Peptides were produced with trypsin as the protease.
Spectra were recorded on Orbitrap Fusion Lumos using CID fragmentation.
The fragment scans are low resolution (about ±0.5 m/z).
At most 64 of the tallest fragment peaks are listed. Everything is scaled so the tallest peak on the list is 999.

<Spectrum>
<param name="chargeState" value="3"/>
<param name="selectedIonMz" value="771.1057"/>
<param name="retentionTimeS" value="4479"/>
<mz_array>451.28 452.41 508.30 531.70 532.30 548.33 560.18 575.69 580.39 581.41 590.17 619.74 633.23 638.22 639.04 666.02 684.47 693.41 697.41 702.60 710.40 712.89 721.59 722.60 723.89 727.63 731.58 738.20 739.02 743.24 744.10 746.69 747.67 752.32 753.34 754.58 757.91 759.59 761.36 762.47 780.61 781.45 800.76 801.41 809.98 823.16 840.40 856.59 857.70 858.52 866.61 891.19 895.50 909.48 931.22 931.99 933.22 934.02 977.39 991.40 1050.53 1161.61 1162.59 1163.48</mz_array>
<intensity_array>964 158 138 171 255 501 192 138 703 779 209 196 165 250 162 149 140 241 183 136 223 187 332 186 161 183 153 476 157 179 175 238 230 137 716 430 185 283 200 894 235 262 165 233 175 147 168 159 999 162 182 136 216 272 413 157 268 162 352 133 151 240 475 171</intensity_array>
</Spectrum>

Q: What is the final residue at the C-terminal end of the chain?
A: K (lysine).

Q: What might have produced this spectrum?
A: [TMTpro]-QLSTEQAVLQESLEK[TMTpro] (confidence 0.99)

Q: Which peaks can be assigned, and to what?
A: b13-H2O 2+ (857.70); y1 (451.28); y4-H2O (762.47); b8 2+ (581.41); y2 (580.39); b14 2+ (931.22); y5 (909.48); y3 (693.41); b8 (1161.61); b13 2+ (866.61); b12 2+ (809.98); b7 2+ (531.70); y12 2+ (840.40); y1 isotope (452.41)

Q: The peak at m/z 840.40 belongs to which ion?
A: That's y12 2+ at m/z 840.40, in other words the last 12 residues (TEQAVLQESLEK), charge 2+.

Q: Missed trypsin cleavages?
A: No missed sites.